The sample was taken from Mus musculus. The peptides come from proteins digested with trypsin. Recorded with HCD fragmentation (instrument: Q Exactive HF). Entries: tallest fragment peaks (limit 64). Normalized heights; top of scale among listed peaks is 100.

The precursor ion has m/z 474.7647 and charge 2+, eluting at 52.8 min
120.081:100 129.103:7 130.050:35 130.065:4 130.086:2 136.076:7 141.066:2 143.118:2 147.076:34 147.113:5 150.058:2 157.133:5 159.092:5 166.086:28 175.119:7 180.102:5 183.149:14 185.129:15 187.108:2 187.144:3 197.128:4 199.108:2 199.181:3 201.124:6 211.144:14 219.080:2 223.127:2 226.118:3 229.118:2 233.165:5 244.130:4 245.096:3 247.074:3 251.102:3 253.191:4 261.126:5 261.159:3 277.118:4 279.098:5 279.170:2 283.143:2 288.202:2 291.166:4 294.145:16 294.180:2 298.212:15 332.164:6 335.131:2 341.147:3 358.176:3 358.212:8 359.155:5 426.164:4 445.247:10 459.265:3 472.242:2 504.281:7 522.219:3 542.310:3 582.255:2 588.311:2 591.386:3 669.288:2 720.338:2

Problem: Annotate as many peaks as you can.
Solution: [(120.08, "imm F"), (130.05, "y1-NH3"), (147.08, "y1"), (157.13, "a2"), (183.15, "internal PL-CO"), (185.13, "b2"), (211.14, "internal PL"), (233.17, "internal LF-CO"), (245.10, "internal M[+15.9949]P"), (261.13, "internal LM[+15.9949]"), (261.16, "internal LF"), (277.12, "y2-NH3"), (294.15, "y2"), (298.21, "b3"), (332.16, "internal ALM[+15.9949]"), (358.18, "internal LM[+15.9949]P"), (358.21, "internal PLF"), (445.25, "b4"), (504.28, "y4"), (591.39, "b6-CH4SO")]

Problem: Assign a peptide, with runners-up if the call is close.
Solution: IALM[+15.9949]PLFQ
Probability correct: 0.99

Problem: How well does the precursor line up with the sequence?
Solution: With a calculated m/z of 474.7648, the error comes to -0.2 ppm.

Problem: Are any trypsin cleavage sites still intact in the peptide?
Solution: No site was missed.

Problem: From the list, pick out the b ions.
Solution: b2, b3 and b4.

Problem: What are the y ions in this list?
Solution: y1, y2 and y4.